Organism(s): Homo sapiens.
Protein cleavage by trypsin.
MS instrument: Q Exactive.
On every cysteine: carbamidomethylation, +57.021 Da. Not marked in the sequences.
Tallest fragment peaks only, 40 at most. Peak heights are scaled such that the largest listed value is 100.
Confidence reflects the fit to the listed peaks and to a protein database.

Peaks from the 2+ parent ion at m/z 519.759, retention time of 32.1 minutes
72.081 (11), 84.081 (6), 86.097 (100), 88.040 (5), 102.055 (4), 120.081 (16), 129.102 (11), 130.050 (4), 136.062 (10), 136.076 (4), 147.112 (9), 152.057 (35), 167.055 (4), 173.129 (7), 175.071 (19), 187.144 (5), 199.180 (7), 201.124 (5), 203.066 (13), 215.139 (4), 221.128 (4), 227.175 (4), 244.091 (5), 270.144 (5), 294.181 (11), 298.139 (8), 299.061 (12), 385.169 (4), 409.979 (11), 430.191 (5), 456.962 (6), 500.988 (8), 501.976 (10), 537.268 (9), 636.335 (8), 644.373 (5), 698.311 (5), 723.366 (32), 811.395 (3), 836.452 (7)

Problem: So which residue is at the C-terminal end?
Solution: Lysine [K].

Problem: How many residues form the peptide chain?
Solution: Number of residues: 9.

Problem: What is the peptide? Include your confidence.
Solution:
1) DSLSVNEFK: high, 99%

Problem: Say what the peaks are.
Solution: imm. V 72.081 | imm. K-NH3 84.081 | imm. L/I 86.097 | a1+ 88.040 | imm. E 102.055 | imm. F 120.081 | y1-H2O+ 129.102 | y1+ 147.112 | int SL-CO 173.129 | a2+ 175.071 | int SL 201.124 | b2+ 203.066 | int NE 244.091 | y2+ 294.181 | b3-H2O+ 298.139 | b4-H2O+ 385.169 | int SVNE 430.191 | y4+ 537.268 | y5+ 636.335 | y6+ 723.366 | y7+ 836.452

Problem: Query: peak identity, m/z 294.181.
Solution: The ion at m/z 294.181 is y2+, corresponding to the last 2 residues (FK), charge 1+.

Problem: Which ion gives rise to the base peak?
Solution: You are looking at imm. L/I at m/z 86.097, which corresponds to the immonium ion of leucine or isoleucine.

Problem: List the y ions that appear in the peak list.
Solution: y1, y2, y4, y5, y6 and y7.

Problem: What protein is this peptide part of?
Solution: Protein S100-A13 (S100A13, Q99584), residues 31 to 39.